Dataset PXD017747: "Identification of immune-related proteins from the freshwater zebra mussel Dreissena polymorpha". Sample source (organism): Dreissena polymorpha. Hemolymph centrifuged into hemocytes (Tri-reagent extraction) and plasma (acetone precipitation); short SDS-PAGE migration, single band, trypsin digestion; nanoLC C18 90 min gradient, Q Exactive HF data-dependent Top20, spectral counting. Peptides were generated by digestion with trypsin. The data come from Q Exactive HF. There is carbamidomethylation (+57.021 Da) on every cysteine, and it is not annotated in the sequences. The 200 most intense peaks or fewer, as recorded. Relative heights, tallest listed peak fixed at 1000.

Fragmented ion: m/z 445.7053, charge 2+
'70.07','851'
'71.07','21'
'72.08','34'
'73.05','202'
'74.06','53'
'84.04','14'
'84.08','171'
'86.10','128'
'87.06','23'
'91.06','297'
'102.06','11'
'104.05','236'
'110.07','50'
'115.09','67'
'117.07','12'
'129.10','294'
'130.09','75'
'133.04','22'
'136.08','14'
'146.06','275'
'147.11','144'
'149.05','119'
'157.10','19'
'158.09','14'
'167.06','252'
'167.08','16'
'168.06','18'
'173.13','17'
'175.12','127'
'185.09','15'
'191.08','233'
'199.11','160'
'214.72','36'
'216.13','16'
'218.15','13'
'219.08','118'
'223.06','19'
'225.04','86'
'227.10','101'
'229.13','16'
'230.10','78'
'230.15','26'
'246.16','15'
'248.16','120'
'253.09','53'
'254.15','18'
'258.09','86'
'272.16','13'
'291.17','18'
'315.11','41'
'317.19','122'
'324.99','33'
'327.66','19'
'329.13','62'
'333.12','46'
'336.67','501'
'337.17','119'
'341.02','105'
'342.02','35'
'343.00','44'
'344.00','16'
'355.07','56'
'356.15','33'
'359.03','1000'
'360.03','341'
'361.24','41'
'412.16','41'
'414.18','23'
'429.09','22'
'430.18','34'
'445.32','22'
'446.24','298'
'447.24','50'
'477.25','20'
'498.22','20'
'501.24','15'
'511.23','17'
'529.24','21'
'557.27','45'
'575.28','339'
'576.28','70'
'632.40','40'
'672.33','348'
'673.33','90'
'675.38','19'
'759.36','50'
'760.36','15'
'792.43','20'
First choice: MSPEEAAR
Probability correct: 0.99
Other contenders: none in contention
Molecular formula: C35H59N11O14S
Calculated monoisotopic mass: 889.3964 Da
Matched intensity: 38%
Measured neutral mass: 889.396 Da
Peak identities: imm(P) (70.07), y6++ (336.67), y6 (672.33), y5 (575.28), imm(M) (104.05), a2 (191.08), y1 (175.12), y3 (317.19), y6++ M+1 (337.17), b2 (219.08), y6 M+1 (673.33), y5 M+1 (576.28), y7 (759.36), y5-H2O (557.27), internal PEE (356.15), imm(P) M+1 (71.07), internal PEEAA (498.22), y6-H2O++ (327.66), y2-NH3 (229.13), y7 M+1 (760.36), y2 (246.16), y1-NH3 (158.09), imm(E-H2O) (84.04), imm(E) (102.06)